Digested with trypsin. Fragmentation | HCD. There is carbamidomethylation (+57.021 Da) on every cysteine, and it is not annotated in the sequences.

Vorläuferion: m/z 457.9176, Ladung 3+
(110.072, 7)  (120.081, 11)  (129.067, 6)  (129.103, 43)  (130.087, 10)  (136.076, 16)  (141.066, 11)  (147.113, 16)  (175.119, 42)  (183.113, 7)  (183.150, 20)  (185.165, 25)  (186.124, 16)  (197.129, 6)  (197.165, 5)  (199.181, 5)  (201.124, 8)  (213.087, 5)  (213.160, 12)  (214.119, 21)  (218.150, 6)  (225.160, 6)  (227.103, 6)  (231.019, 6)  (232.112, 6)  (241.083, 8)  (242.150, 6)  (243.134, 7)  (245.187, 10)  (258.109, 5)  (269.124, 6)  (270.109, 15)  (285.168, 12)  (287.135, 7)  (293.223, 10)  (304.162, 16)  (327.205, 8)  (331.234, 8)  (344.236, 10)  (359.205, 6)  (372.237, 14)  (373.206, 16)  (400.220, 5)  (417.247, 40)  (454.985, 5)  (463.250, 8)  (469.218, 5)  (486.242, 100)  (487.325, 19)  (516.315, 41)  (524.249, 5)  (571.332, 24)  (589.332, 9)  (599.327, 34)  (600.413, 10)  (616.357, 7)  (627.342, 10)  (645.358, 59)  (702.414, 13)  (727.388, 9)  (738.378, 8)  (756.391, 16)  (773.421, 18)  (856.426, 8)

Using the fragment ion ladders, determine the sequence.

The precursor sits at m/z 457.9176 with charge 3+, so the neutral mass is 1370.731 Da.

y series, read from the C-terminus, starting from water plus a proton (19.018):
y1 175.119: +156.101 = R
y2 304.162: +129.043 = E
y3 417.247: +113.085 = L/I
y4 516.315: +99.068 = V
y5 645.358: +129.043 = E
y6 773.421: +128.063 = Q
Delta mass, final y ion to intact peptide (MH+): 598.32 = residues left unassigned

Reading from the N-terminal end, the b series starts at a proton (1.007):
b2 285.168: +284.161 = a gap consistent with Q + R
b4 486.242: +201.074 = a gap consistent with N + S
b5 599.327: +113.085 = L/I
b6 727.388: +128.061 = Q
b7 856.426: +129.038 = E

Result: (284.161 Da)(201.074 Da)LQEVLER, incomplete where a mass is shown. L stands for leucine or isoleucine, which have the same mass.

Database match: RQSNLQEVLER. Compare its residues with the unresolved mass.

The gap of 284.161 is RQ, calculated 284.160.
The gap of 201.074 is SN, calculated 201.075.
Whole peptide: calculated 1370.727 Da, measured 1370.731.

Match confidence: almost certain, 99%
Interpreted peaks:
175.12: y1
304.16: y2
417.25: y3
516.32: y4
645.36: y5
773.42: y6
285.17: b2
486.24: b4
599.33: b5
727.39: b6
856.43: b7
287.14: y2-NH3
400.22: y3-NH3
627.34: y5-H2O
756.39: y6-NH3
469.22: b4-NH3
571.33: a5
185.17: int VL-CO
213.16: int VL
242.15: int LQ
243.13: int LE
258.11: int QE